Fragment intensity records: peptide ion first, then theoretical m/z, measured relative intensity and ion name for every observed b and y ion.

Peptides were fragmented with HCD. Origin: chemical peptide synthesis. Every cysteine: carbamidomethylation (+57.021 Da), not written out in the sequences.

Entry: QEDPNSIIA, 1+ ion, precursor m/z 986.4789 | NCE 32
258.108	306	b2
373.135	999	b3
614.351	322	y6
671.263	612	b6
784.347	806	b7
897.431	145	b8

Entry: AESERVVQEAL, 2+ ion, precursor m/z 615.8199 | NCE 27
132.102	300	y1
201.087	370	b2
203.139	380	y2
288.119	20	b3
332.182	90	y3
386.203	20	b7++
450.233	460	b8++
460.240	110	y4
514.754	999	b9++
550.273	240	b10++
559.309	20	y5
573.263	60	b5
672.331	180	b6
771.400	779	b7
814.478	30	y7
899.458	769	b8
943.521	20	y8
1028.501	809	b9
1030.553	250	y9
1099.538	370	b10

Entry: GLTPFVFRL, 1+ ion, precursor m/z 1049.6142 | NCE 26
516.282	136	b5
534.340	136	y4
615.350	454	b6
762.419	227	b7
778.461	272	y6
879.509	136	y7
918.520	999	b8

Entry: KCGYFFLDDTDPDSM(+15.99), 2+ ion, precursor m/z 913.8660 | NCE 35
166.053	480	y1
253.085	719	y2
289.133	50	b2
346.154	20	b3
368.112	90	y3
465.165	999	y4
509.218	70	b4
580.192	80	y5
656.286	120	b5
803.354	110	b6
916.439	90	b7
1031.466	60	b8
1146.492	30	b9
1247.540	10	b10
1362.567	70	b11

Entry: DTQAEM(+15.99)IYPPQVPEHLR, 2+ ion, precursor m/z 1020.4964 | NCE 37
175.119	60	y1
217.082	30	b2
288.203	20	y2
345.140	80	b3
416.178	120	b4
425.262	110	y3
488.272	20	y8++
536.799	60	y9++
545.220	90	b5
651.357	240	y5
692.256	60	b6
750.426	60	y6
878.484	40	y7
975.537	150	y8
1072.590	999	y9
1235.653	300	y10
1348.737	90	y11

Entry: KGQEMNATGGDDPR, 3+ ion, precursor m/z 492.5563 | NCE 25
175.119	20	y1
272.172	999	y2
280.127	20	y5++
308.638	50	y6++
314.182	20	b3
344.658	70	b6++
359.162	90	y7++
380.176	110	b7++
387.199	40	y3
430.700	80	b8++
443.225	60	b4
502.226	50	y4
559.247	140	y5
574.265	90	b5
616.269	689	y6
688.308	220	b6
717.316	170	y7
759.345	330	b7
788.353	20	y8
860.393	70	b8
917.415	10	b9

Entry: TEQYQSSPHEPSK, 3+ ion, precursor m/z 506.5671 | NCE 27
147.113	63	y1
231.098	856	b2
234.145	16	y2
299.153	48	y5++
331.198	412	y3
347.680	238	y6++
359.156	190	b3
391.196	111	y7++
434.712	301	y8++
460.240	79	y4
498.741	206	y9++
522.219	48	b4
580.273	729	y10++
594.252	32	b10++
597.299	79	y5
644.302	999	y11++
650.278	95	b5
694.352	380	y6
708.823	174	y12++
781.384	159	y7
868.416	428	y8
996.474	159	y9
1159.538	48	y10

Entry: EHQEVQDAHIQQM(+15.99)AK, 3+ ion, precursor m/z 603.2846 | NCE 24
267.109	500	b2
395.167	71	b3
436.226	71	y7++
471.745	785	y8++
537.734	71	b9++
593.288	143	y10++
621.302	143	y5
642.822	71	y11++
707.343	428	y12++
734.387	143	y6
771.372	999	y13++
866.364	214	b7

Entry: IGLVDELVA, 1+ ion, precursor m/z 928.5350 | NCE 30
171.113	130	b2
189.123	80	y2
284.197	679	b3
383.265	290	b4
498.292	240	b5
627.335	999	b6
740.419	370	b7
839.487	50	b8

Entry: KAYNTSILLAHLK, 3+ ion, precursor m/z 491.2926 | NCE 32
147.113	110	y1
199.132	10	y3++
200.139	20	b2
234.650	10	y4++
260.197	150	y2
291.192	80	y5++
333.166	20	b6++
347.734	140	y6++
363.203	60	b3
389.708	10	b7++
397.256	340	y3
404.276	20	y7++
447.792	10	y8++
468.293	689	y4
477.246	60	b4
578.293	200	b5
581.377	989	y5
665.325	509	b6
672.388	20	y12++
694.461	999	y6
778.409	440	b7
807.545	260	y7
891.493	130	b8
894.577	90	y8
995.625	20	y9
1004.578	10	b9
1075.615	20	b10
1109.668	20	y10

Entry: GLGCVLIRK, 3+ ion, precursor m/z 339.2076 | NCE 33
147.113	60	y1
171.113	90	b2
265.195	20	y4++
303.214	160	y2
314.729	30	y5++
394.744	70	y6++
416.298	420	y3
423.255	70	y7++
529.382	999	y4
628.450	779	y5
845.503	10	y7

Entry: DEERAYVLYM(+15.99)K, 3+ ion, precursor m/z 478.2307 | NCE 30
147.113	150	y1
245.077	160	b2
265.614	50	b4++
285.651	120	y4++
294.148	440	y2
301.132	20	b5++
335.186	10	y5++
382.664	50	b6++
457.212	769	y3
530.221	150	b4
530.286	50	y8++
570.296	849	y4
594.808	410	y9++
601.258	519	b5
659.329	70	y10++
669.364	280	y5
764.321	999	b6
832.427	20	y6
863.389	450	b7
976.473	40	b8

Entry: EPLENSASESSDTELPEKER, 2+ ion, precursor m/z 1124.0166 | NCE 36
175.119	170	y1
227.103	110	b2
304.162	70	y2
340.187	170	b3
432.257	210	y3
469.229	50	b4
561.299	30	y4
658.352	999	y5
771.436	360	y6
900.479	120	y7
1001.526	460	y8
1116.553	140	y9
1203.585	200	y10
1290.617	320	y11
1419.660	170	y12
1506.692	370	y13
1577.729	180	y14
1664.761	180	y15
1778.804	130	y16
1907.846	50	y17